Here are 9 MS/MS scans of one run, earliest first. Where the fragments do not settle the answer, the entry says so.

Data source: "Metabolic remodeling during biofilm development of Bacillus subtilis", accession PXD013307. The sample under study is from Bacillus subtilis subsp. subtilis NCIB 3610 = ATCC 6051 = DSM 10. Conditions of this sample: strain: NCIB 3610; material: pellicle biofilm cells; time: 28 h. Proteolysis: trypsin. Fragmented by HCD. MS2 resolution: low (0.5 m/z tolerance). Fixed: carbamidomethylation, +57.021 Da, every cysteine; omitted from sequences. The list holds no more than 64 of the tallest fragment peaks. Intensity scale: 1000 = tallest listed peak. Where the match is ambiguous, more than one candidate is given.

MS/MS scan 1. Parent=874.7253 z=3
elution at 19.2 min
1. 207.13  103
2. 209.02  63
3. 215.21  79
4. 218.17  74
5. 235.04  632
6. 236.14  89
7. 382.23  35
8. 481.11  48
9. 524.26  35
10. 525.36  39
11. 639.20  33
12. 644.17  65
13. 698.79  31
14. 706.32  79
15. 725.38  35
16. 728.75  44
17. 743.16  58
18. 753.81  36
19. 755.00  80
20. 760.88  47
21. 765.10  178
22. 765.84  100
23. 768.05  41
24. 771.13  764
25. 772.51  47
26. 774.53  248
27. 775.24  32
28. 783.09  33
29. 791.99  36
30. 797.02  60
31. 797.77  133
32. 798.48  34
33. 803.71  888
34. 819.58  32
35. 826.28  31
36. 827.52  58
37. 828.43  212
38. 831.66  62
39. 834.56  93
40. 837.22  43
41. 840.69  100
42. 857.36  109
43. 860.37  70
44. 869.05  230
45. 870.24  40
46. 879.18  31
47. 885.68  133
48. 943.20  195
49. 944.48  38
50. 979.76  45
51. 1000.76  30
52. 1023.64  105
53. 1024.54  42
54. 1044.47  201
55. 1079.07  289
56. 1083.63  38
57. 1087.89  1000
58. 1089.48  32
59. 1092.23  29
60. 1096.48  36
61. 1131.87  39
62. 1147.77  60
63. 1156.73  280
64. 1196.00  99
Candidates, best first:
- LTPHSSDDDDSSYRGREEVEEAK [good, 90%]
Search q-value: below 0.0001
Peak assignments:
  215.21 b2
  218.17 y2
  765.10 y20-H2O(3+)
  803.71 y21(3+)
  869.05 parent-H2O(3+)
  885.68 y15(2+)
  943.20 y16(2+)
  1087.89 y19(2+)
  1196.00 y21-NH3(2+) or y21-H2O(2+)

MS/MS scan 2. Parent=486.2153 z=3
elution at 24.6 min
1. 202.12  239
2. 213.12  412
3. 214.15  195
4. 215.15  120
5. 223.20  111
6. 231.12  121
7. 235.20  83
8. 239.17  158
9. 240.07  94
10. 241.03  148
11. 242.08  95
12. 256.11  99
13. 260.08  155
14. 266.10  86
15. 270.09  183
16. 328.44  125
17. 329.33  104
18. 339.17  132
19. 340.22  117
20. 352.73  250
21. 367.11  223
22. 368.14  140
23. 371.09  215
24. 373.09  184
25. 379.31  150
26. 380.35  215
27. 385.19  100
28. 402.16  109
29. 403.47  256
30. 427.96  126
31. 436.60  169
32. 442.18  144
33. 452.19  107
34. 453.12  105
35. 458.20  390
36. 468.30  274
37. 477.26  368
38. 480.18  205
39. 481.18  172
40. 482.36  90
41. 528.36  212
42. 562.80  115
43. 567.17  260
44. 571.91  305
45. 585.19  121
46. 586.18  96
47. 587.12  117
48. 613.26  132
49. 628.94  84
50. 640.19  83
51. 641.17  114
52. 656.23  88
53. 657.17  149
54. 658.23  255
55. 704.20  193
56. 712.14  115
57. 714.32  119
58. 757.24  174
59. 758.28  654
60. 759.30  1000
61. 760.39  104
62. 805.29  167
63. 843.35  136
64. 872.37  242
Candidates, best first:
- SNISSYTHCMTR [firm, 99%]
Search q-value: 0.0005
Peak assignments:
  202.12 b2
  352.73 y5(2+) or y8(3+)
  402.16 b4
  403.47 y6(2+)
  528.36 y8(2+)
  567.17 y4
  571.91 y9(2+)
  704.20 y5
  805.29 y6

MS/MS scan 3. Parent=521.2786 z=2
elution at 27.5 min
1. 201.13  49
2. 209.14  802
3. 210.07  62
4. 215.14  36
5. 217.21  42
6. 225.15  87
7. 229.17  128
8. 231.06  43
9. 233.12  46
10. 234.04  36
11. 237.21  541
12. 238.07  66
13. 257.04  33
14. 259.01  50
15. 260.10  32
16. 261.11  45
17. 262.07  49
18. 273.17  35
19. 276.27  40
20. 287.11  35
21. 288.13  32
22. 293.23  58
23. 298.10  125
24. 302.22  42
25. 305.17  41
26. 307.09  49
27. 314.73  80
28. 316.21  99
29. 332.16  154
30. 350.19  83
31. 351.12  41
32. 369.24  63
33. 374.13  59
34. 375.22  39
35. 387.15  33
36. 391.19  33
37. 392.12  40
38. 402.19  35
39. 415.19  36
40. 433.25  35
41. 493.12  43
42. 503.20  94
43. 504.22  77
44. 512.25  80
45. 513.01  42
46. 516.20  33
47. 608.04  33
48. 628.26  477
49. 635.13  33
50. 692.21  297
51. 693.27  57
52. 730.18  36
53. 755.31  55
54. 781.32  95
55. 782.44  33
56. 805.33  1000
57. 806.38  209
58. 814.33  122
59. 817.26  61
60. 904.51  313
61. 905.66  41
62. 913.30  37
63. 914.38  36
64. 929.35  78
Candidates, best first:
- HVIGMITDR [firm, 99%]
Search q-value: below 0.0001
Peak assignments:
  209.14 a2
  237.21 b2
  273.17 y2-NH3
  332.16 b3-H2O
  350.19 b3
  374.13 y3-NH3
  391.19 y3
  512.25 parent-H2O(2+)
  692.21 y6
  693.27 y6+i
  805.33 y7
  806.38 y7+i
  904.51 y8
  905.66 y8+i

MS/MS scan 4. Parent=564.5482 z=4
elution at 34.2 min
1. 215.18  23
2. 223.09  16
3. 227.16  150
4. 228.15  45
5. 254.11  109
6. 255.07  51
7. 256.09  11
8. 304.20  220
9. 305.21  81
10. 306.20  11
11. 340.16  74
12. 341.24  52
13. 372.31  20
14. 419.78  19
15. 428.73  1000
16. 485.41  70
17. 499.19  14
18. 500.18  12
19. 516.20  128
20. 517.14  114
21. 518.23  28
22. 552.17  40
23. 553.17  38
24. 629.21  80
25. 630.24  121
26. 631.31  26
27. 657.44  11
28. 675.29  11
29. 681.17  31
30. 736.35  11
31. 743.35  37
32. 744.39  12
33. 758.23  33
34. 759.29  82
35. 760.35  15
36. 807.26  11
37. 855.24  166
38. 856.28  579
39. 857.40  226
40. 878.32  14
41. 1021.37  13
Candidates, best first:
- TLASQGAHIAAVDYNPEKLEK [good, 90%]
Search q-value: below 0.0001
Peak assignments:
  215.18 b2
  629.21 b7
  681.17 y19(3+)
  743.35 y6
  744.39 y6+i

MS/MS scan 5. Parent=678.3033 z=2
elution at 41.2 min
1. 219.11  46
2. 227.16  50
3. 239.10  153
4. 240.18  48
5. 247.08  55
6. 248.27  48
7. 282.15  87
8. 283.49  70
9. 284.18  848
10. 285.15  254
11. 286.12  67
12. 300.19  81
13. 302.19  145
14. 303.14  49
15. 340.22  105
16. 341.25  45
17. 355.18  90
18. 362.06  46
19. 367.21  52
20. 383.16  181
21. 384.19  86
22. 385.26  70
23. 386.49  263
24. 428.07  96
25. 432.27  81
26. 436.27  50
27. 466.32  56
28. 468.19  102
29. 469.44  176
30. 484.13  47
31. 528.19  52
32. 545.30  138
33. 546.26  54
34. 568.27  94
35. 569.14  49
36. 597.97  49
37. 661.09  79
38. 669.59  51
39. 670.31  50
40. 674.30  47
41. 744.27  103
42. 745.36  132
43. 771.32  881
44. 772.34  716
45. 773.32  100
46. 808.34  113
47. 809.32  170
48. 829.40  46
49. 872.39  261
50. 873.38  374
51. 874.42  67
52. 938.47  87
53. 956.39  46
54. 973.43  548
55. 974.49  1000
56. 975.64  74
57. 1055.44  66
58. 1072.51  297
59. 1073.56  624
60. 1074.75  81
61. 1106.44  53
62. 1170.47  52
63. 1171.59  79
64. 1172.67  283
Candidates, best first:
- SVDMDPIFM(ox)ER [fair, 80%]
- SVDM(ox)DPIFMER [speculative, 5%]
These differ only in where the modification sits.
Peak assignments, assuming the first:
  284.18 b3-H2O
  302.19 b3
  808.34 y6

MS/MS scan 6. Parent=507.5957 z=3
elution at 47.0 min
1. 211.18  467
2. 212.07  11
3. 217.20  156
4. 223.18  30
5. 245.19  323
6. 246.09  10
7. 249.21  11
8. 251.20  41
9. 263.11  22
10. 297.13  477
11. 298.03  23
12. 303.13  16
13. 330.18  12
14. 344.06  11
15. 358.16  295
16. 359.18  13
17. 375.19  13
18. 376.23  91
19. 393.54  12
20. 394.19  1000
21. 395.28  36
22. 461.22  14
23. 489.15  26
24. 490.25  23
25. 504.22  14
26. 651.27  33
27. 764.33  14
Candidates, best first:
- SNQDQALIFELSR [good, 90%]
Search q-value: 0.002
Peak assignments:
  223.18 b4(2+)
  358.16 y3-NH3
  359.18 y3-NH3+i
  651.27 y5

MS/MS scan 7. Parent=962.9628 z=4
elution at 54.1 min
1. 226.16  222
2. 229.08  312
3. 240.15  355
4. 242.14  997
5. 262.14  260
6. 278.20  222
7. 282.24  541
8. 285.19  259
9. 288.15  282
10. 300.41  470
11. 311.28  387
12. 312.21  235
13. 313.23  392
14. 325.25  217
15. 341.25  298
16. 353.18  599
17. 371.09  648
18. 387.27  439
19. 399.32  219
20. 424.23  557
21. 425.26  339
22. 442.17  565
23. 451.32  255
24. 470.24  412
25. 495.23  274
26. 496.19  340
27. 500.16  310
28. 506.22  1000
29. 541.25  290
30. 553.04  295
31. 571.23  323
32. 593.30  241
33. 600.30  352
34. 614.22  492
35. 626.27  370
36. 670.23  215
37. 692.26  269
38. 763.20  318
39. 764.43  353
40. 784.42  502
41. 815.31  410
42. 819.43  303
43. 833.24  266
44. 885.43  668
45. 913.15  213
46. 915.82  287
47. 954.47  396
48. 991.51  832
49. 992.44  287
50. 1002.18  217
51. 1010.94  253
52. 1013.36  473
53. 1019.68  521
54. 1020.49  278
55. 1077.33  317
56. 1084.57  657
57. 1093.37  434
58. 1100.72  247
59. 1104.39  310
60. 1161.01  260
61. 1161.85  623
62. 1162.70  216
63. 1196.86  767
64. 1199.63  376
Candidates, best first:
- RLNTDYIDLFYIHFPDEHTPKDEAVNALNEMK [good, 90%]
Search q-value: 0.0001
Peak assignments:
  242.14 a2
  278.20 y2
  495.23 y9(2+)
  496.19 b8(2+)
  553.04 b9(2+)
  600.30 b5
  626.27 b10(2+)
  763.20 b6
  764.43 b12(2+) or b18(3+)
  819.43 y7
  833.24 b13(2+)
  915.82 y23(3+)
  991.51 b8
  992.44 b8+i
  1019.68 y18(2+)
  1077.33 b17(2+)
  1093.37 y19(2+)
  1161.85 y20(2+)

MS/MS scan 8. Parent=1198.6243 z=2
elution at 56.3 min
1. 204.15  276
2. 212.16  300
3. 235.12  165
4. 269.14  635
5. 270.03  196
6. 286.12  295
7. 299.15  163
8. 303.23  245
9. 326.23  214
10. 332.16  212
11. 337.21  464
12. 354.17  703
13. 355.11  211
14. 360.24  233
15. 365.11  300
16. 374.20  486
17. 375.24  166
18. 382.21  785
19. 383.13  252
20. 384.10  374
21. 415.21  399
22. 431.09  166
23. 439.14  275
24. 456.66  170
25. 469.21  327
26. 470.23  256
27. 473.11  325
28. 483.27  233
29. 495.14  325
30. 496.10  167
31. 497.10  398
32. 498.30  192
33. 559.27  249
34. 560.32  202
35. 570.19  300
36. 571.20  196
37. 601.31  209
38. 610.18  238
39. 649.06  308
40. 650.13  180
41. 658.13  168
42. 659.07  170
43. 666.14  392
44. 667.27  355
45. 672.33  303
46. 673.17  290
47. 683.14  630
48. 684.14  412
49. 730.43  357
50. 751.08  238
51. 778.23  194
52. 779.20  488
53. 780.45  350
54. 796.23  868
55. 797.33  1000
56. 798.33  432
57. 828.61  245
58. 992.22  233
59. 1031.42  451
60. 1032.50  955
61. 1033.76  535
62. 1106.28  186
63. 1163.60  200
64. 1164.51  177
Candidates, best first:
- IGEDPNGIPNNLMPYVAQVAVGK [good, 90%]
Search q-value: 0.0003
Peak assignments:
  286.12 y3-NH3
  374.20 y4
  375.24 y4+i
  473.11 y5
  601.31 y6
  666.14 b7-NH3
  672.33 y7
  683.14 b7
  778.23 b8-H2O
  779.20 b8-NH3
  796.23 b8
  1031.42 y10

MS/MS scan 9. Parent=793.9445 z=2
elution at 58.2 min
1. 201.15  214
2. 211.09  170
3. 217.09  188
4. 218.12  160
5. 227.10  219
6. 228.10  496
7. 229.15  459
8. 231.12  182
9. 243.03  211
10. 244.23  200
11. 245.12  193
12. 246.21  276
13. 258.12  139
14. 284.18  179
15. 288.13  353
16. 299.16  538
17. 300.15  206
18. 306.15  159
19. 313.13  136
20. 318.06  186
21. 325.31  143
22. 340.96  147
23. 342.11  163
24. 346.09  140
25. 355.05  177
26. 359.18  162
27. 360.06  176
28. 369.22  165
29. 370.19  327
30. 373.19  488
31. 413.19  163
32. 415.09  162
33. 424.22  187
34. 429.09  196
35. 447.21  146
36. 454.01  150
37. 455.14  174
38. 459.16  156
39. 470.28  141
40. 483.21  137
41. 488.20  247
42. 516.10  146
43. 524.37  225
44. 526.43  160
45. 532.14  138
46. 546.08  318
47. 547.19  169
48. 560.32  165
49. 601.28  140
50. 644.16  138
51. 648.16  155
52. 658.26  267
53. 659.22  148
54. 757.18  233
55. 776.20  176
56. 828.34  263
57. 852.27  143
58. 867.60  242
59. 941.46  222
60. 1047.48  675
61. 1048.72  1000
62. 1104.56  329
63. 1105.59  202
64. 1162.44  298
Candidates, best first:
- NLAALYLAVGLDPEK [firm, 99%]
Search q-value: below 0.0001
Peak assignments:
  211.09 b2-NH3
  228.10 b2
  258.12 y2-H2O
  299.16 b3
  342.11 a4
  370.19 b4
  373.19 y3
  483.21 b5
  488.20 y4
  601.28 y5
  658.26 y6
  659.22 y6+i
  828.34 y8
  941.46 y9
  1104.56 y10
  1105.59 y10+i